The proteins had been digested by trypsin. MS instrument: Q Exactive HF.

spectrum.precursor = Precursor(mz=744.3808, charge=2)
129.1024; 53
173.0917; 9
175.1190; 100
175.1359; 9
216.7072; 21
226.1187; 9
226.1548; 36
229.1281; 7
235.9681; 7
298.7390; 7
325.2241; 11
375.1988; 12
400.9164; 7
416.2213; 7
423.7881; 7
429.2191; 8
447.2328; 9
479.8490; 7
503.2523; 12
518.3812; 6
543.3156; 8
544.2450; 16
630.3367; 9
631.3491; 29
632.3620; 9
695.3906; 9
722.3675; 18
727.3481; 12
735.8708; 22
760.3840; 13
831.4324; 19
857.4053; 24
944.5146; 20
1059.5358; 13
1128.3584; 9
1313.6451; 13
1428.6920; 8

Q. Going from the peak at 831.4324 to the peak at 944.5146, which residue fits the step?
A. The observed gap, 113.0822, agrees with the residue mass of leucine or isoleucine (L/I), 113.0841.

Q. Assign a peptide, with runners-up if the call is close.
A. TGGGRDLAEKQAER
Certainty: near certain

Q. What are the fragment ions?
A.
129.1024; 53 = unassigned
173.0917; 9 = unassigned
175.1190; 100 = y1
175.1359; 9 = unassigned
216.7072; 21 = unassigned
226.1187; 9 = unassigned
226.1548; 36 = unassigned
229.1281; 7 = unassigned
235.9681; 7 = unassigned
298.7390; 7 = unassigned
325.2241; 11 = unassigned
375.1988; 12 = y3
400.9164; 7 = unassigned
416.2213; 7 = y7++
423.7881; 7 = unassigned
429.2191; 8 = b5
447.2328; 9 = unassigned
479.8490; 7 = unassigned
503.2523; 12 = y4
518.3812; 6 = unassigned
543.3156; 8 = unassigned
544.2450; 16 = b6
630.3367; 9 = unassigned
631.3491; 29 = y5
632.3620; 9 = unassigned
695.3906; 9 = unassigned
722.3675; 18 = unassigned
727.3481; 12 = unassigned
735.8708; 22 = precursor-NH3++
760.3840; 13 = y6
831.4324; 19 = y7
857.4053; 24 = b9
944.5146; 20 = y8
1059.5358; 13 = y9
1128.3584; 9 = unassigned
1313.6451; 13 = b13
1428.6920; 8 = unassigned

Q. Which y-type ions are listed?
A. y1, y3, y4, y5, y6, y7, y8 and y9.

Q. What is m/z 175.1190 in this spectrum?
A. The signal at m/z 175.1190 corresponds to y1, namely the last residue (R), charge 1+.

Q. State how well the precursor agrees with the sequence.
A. The error is -1.2 ppm, given a calculated m/z of 744.3817.